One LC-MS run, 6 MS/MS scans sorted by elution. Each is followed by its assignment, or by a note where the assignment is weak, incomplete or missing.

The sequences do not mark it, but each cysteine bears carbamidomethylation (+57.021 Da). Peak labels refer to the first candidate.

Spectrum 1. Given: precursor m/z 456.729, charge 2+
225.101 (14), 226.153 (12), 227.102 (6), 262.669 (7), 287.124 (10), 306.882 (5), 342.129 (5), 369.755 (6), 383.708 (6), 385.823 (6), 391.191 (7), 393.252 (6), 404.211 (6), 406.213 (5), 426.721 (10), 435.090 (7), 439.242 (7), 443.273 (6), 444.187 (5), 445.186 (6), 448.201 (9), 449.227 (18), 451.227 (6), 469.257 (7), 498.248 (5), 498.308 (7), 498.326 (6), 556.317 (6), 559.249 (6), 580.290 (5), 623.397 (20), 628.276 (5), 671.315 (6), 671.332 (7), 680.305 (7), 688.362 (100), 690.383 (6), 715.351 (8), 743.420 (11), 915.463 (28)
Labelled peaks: y3+ +SER (391.191); y6+ +PLS (688.362); b2+ +SH (225.101); y6-NH3+ (671.332); y7-H2O++ (404.211)
First choice: SHPLSSER [moderate, 80%]
Measured neutral mass: 911.443 Da

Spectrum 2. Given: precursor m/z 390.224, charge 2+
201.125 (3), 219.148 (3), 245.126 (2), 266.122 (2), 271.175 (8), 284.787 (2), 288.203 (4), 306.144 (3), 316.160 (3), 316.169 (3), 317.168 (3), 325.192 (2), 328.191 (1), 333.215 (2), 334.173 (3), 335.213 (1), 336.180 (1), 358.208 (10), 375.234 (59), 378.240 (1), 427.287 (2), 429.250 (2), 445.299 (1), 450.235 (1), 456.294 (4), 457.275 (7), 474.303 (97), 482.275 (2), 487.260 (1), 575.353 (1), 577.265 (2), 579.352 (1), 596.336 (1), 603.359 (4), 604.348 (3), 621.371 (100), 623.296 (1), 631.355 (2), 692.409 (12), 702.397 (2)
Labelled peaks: y2+ +LR (288.203); y3+ +S (375.234); y4+ +V (474.303); y5+ +F (621.371); y6+ +A (692.409); b3+ +SAF (306.144); y2-NH3+ (271.175); y3-NH3+ (358.208); y4-H2O+ (456.294); y4-NH3+ (457.275); y5-H2O+ (603.359); y5-NH3+ (604.348); FVS internal (334.173)
First choice: SAFVSLR [very high, 99%]
Measured neutral mass: 778.433 Da

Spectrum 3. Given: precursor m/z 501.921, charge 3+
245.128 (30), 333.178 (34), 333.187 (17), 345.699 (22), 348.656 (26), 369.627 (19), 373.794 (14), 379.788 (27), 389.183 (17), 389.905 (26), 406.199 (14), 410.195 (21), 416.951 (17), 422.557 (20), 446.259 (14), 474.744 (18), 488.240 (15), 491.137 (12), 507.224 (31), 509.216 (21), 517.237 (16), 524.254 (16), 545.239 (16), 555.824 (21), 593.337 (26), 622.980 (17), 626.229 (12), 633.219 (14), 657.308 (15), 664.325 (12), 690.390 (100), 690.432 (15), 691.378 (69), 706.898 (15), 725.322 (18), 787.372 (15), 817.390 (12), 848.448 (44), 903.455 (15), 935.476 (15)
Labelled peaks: y3+ +ADK (333.178); y4+ +L (446.259); y5+ +F (593.337); y6+ +P (690.390); y6++ (345.699); y8+ +SA (848.448); y9+ +S (935.476); b3-NH3+ (389.183); b6-H2O+ (725.322)
First choice: KYNYSSAPFLADK [very high, 99%]
Measured neutral mass: 1502.741 Da

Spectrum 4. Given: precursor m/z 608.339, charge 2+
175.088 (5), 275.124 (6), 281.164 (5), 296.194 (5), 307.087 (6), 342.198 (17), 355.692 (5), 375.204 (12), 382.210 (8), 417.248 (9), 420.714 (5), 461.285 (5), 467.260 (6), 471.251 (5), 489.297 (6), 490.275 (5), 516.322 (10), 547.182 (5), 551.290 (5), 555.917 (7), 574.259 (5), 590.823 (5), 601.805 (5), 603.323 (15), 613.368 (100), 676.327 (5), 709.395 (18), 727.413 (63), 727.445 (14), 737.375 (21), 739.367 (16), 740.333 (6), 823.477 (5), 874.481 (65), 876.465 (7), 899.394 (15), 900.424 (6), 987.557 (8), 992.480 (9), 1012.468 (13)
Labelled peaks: y4+ (417.248); y5+ +V (516.322); y6+ +P (613.368); y7+ +N (727.413); y8+ +F (874.481); y9+ +L (987.557); b3+ +EVL (342.198); b5+ +FN (603.323); y7-NH3++ (355.692); LFN internal (375.204); NPVA internal (382.210); PVAQA internal (467.260)
First choice: EVLFNPVAQAK [very high, 99%]
Measured neutral mass: 1214.663 Da

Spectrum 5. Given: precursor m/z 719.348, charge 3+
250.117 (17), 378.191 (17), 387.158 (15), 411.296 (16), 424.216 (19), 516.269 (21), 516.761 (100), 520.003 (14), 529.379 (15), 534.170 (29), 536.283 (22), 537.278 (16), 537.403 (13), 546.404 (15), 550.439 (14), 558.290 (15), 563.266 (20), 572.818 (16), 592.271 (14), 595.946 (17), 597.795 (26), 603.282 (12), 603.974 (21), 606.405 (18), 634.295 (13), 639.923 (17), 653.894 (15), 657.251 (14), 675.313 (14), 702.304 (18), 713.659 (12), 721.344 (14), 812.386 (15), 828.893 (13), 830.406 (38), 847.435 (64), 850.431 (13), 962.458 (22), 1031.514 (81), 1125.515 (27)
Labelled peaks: y4+ (536.283); y7+ +PDV (847.435); y7++ (424.216); y9+ +PS (1031.514); y9++ (516.269); y10++ +Y (597.795); b9+ (962.458); b10+ +Y (1125.515); b8-H2O+ (830.406); precursor-NH3+++ (713.659)
First choice: EFQSVGTVNYPSPDVPYTR [low, 60%]
Measured neutral mass: 2155.022 Da

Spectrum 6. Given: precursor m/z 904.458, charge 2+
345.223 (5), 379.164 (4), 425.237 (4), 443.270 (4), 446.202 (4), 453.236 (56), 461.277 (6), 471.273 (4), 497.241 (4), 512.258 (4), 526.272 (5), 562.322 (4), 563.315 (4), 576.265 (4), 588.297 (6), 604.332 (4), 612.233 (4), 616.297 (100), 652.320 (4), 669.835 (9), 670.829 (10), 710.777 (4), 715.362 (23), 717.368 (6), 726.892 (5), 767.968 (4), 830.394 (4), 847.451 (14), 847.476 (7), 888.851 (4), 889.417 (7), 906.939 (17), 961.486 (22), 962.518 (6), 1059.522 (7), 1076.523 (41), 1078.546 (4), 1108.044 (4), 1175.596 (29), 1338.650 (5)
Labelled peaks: y5+ (461.277); y6+ +T (562.322); y9+ +PST (847.451); y11+ +GG (961.486); y12+ +D (1076.523); y13+ +V (1175.596); y13++ (588.297); y14+ +Y (1338.650); y14++ (669.835); y5-H2O+ (443.270); y15-H2O++ (717.368); b4-NH3+ (453.236); b5-NH3+ (616.297); b6-NH3+ (715.362); b7-NH3+ (830.394)
First choice: QDLLYVDGGPSTTGTVGK [high, 90%]
Measured neutral mass: 1806.901 Da

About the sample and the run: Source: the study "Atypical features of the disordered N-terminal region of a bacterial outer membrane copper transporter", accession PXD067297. Organism of origin: Caulobacter vibrioides NA1000. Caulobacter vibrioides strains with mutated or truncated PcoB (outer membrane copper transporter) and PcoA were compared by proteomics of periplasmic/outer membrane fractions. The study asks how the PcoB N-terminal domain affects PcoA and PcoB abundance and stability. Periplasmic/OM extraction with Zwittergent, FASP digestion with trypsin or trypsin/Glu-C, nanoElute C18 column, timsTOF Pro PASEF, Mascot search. Proteins were digested with trypsin. MS used: timsTOF Pro.